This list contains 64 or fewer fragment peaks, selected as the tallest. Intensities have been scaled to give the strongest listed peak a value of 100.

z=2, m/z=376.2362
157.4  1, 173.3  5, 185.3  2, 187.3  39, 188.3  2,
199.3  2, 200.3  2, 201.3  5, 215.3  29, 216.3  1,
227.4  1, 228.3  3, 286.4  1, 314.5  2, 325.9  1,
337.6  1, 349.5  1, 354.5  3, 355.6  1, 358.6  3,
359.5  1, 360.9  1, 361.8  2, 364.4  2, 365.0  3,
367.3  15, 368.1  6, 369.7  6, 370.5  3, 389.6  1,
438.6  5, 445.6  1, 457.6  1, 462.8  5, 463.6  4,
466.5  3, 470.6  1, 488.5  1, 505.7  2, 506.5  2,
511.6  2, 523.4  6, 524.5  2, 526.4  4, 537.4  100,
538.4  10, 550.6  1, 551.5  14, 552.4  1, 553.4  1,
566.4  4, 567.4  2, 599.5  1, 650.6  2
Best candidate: TLAEIAK(+6.02)
Conf.: 90%
Stretches of unproven order: E4-K7
Annotation: a2 = 187.3 | b2 = 215.3 | parent-H2O²⁺ = 367.3 | y4 = 466.5 | y5 = 537.4 | y5 isotope = 538.4 | y6 = 650.6

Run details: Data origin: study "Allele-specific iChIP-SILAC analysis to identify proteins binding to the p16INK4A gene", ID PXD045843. Material from Homo sapiens was analysed. SILAC heavy/light cells mixed, anti-FLAG iChIP, short SDS-PAGE cut into 6 gel pieces, in-gel trypsin digestion; nano-LC C18 reversed phase on LTQ Orbitrap Velos. Sample details: strain: HCT116; material: cells; treatment: anti-FLAG immunoprecipitation (iChIP of p16INK4A locus). Proteolysis was carried out with trypsin. Data were collected with CID fragmentation on LTQ Orbitrap Velos. The fragment scans are low resolution (about ±0.5 m/z).